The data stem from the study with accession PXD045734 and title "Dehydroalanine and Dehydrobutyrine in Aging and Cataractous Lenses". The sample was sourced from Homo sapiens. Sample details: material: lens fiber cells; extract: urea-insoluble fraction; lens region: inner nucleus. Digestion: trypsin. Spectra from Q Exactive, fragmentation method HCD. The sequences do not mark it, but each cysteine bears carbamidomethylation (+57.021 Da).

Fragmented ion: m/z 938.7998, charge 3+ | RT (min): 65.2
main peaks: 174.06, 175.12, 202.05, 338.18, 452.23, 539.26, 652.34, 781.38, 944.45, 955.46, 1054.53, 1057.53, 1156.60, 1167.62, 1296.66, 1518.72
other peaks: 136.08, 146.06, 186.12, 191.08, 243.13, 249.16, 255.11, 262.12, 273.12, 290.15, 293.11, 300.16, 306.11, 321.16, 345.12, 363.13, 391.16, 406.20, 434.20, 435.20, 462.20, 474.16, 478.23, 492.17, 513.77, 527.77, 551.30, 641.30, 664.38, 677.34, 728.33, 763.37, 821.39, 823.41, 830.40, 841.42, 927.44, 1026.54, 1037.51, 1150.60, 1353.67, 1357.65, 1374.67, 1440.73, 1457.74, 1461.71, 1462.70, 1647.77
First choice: FNEIHSLNVLEGSW(diox)VLYELSNYR [90%]
Modified residues: dioxidation on W14
Precursor mass error: +4.1 ppm
Cleavages seen: 20 of 22
Measured neutral mass: 2813.378 Da
Order not fixed by the main ion series: F1-N2, I4-H5
Fragment assignments:
Y immonium 136.08
y1 175.12
int(EI) 243.13
b2 262.12
int(YE) 293.11
int(LEG) 300.16
int(SW(diox)) 306.11
b5^2 321.16
y2 338.18
int(GSW(diox)-H2O) 345.12
int(GSW(diox)) 363.13
b3 391.16
int(LYE) 406.20
y3-NH3 435.20
y3 452.23
int(GSW(diox)V) 462.20
b8^2 478.23
int(EGSW(diox)) 492.17
b9^2 527.77
y4 539.26
b5 641.30
y5 652.34
b12^2 677.34
b6 728.33
y6-H2O 763.37
y6 781.38
b7-H2O 823.41
b7 841.42
y7 944.45
b8 955.46
a9 1026.54
b9-NH3 1037.51
b9 1054.53
y8 1057.53
b10-NH3 1150.60
y9 1156.60
b10 1167.62
b11 1296.66
b12 1353.67
y10-NH3 1357.65
y10 1374.67
y11 1461.71
y11 M+1 1462.70
y12 1518.72
y13 1647.77